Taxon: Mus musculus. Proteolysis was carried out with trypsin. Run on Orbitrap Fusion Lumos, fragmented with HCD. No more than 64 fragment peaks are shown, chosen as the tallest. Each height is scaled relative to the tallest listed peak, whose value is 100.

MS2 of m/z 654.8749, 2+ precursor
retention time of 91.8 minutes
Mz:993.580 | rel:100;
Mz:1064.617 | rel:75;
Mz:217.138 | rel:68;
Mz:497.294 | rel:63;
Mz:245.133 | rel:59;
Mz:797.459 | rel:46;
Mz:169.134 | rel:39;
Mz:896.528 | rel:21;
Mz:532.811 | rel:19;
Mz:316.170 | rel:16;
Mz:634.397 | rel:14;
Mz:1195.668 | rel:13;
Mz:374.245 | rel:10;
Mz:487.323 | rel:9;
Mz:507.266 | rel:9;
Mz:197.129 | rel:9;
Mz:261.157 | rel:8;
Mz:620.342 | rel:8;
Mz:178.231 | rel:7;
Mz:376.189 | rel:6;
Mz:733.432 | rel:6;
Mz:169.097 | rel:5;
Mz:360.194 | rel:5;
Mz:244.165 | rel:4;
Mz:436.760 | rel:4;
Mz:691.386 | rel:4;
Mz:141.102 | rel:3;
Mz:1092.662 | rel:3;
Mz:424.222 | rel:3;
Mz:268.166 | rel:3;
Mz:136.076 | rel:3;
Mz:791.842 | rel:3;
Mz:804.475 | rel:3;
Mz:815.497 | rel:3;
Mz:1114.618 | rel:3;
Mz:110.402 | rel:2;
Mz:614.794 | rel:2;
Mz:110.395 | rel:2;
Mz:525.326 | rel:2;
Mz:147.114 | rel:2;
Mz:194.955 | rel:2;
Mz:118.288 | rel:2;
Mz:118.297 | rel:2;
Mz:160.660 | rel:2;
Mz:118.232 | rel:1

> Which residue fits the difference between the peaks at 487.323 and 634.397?
Taking the difference yields 147.074, in agreement with phenylalanine (F), residue mass 147.068.

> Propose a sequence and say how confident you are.
IMAPVYFILGGK (firm)

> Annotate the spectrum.
  147.114 y1
  261.157 y3
  374.245 y4
  487.323 y5
  634.397 y6
  797.459 y7
  896.528 y8
  993.580 y9
  497.294 y9(2+)
  1064.617 y10
  532.811 y10(2+)
  1195.668 y11
  245.133 b2
  316.170 b3
  217.138 a2
  141.102 internal-AP-28
  169.097 internal-AP
  169.134 internal-PV-28
  197.129 internal-PV
  268.166 internal-APV
  360.194 internal-PVY
  424.222 internal-YFI
  507.266 internal-PVYF
  733.432 internal-PVYFIL
  136.076 imm(Y)

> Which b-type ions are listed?
b2 and b3.

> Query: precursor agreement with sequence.
The deviation from the calculated m/z of 654.8729 is +3.1 ppm.

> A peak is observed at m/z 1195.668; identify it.
The peak at m/z 1195.668 is y11: the last 11 residues (MAPVYFILGGK), charge 1+.

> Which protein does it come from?
Acid ceramidase (Asah1, Q9WV54), residues 274 to 285.